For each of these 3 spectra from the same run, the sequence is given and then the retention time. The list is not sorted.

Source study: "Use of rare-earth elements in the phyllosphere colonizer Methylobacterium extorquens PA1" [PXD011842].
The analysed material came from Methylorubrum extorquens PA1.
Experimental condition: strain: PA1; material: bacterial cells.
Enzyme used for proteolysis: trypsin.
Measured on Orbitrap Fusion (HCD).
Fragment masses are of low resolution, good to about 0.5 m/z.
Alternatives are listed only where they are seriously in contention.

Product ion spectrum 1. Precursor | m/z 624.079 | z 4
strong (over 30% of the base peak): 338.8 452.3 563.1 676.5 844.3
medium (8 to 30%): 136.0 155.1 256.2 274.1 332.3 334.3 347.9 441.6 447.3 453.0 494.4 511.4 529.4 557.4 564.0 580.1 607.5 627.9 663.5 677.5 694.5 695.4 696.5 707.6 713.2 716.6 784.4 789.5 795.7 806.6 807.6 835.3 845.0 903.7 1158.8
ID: HADIGISLPGTGESPSAPVFIDGKK
Match confidence: firm, 99%
Fragment matches:
332.3	y3
338.8	b7-H2O++
347.9	b7++
447.3	y4
494.4	b5
563.1	y17+++
580.1	y11++
607.5	b6
676.5	b7-H2O
677.5	b7-H2O M+1
694.5	b7
707.6	y6
716.6	y14++
789.5	b8-H2O or y7-NH3
795.7	y16++
806.6	y7
807.6	b8
844.3	y17++
903.7	y8
1158.8	y11
Recorded at 67.9 min

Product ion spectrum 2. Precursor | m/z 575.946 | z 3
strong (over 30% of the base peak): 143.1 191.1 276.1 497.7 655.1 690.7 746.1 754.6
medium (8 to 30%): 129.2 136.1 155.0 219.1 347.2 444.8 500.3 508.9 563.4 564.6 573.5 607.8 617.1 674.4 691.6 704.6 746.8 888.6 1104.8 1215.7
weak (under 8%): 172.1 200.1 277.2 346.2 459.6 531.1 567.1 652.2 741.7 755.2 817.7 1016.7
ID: SMQAYEQALKGQDTR
Match confidence: firm, 99%
Fragment matches:
136.1	imm. Y
191.1	a2
219.1	b2
276.1	y2
347.2	b3
444.8	y8++
508.9	y9++
567.1	b10-H2O++
573.5	y10++
655.1	y11++
690.7	y12++
704.6	y6
754.6	y13++
817.7	y7
888.6	y8
1016.7	y9
Recorded at 39.2 min

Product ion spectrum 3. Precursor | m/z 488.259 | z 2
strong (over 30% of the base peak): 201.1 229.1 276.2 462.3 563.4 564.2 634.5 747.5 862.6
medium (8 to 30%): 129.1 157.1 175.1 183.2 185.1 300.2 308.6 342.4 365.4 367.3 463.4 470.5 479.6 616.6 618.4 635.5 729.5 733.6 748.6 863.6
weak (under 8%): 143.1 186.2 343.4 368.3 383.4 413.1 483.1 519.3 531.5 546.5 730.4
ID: IDLATGETR
Match confidence: firm, 99%
Fragment matches:
157.1	y1-H2O
175.1	y1
201.1	a2
229.1	b2
276.2	y2
342.4	b3
365.4	y7-H2O++
413.1	b4
462.3	y4
463.4	y4 M+1
479.6	p-H2O++
546.5	y5-NH3
563.4	y5
564.2	y5 M+1
634.5	y6
635.5	y6 M+1
729.5	y7-H2O
747.5	y7
748.6	y7 M+1
862.6	y8
863.6	y8 M+1
Recorded at 33.0 min